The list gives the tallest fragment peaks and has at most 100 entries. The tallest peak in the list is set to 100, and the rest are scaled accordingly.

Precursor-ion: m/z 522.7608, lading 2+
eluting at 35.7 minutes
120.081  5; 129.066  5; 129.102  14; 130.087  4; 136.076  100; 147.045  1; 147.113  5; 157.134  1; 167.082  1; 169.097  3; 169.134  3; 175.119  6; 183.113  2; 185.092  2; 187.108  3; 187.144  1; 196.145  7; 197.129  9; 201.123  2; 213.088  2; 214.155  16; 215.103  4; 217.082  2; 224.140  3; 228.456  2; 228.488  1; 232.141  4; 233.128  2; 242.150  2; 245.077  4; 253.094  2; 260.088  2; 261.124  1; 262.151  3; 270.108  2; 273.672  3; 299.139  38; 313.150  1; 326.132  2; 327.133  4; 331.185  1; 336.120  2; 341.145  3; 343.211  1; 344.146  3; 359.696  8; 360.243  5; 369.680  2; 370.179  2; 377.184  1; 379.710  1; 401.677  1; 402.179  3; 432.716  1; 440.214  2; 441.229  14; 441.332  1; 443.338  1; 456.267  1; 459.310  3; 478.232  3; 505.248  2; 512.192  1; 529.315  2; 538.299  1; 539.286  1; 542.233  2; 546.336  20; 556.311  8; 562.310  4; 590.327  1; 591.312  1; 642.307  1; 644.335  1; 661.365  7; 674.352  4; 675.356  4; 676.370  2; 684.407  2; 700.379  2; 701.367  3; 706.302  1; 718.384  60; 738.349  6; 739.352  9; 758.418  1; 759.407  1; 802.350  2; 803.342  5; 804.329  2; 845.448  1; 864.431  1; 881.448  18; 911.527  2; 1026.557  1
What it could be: {"YYFVEAPR": "70%", "other": "30%"}
Neutral mass: 1043.507 Da
Interpreted peaks: 120.081: F immonium, 136.076: Y immonium, 169.097: internal-AP, 175.119: y1, 299.139: a2, 327.133: b2, 343.211: y3, 359.696: y6++, 432.716: y7-NH3++, 441.229: y7++, 700.379: y6-H2O, 701.367: y6-NH3, 718.384: y6, 864.431: y7-NH3, 881.448: y7

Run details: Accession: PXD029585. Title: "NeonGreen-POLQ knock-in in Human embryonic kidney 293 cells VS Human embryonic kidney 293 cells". Organism of origin: Homo sapiens. Sample conditions: strain: HEK-293T; material: nuclear extract; extract: mNeonGreen-Trap immunoprecipitation. Peptides were generated by digestion with trypsin. Mass spectrometer Orbitrap Exploris 480, fragmentation HCD.